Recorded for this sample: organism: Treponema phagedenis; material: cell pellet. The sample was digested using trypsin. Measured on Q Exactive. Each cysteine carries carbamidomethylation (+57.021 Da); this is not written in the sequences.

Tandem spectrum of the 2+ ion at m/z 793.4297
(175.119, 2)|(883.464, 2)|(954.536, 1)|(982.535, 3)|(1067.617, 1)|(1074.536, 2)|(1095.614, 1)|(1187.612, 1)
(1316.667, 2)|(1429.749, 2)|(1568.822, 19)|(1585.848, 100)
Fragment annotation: 175.119: y1, 1074.536: y9, 1187.612: y10, 1316.667: y11, 1429.749: y12, 883.464: b7, 982.535: b8, 1095.614: b9, 954.536: a8, 1067.617: a9, 1585.848: precursor
Peptide matches:
1. RLELQENVINMAR [0.90]
Formula: C66H116N22O21S
Calculated mass: 1584.8406 Da
Precursor error: +2.7 ppm
Share of listed intensity explained: 86%
Source protein: Flagellar M-ring protein (fliF, A0A0B7GQF1)
Observed mass: 1584.845 Da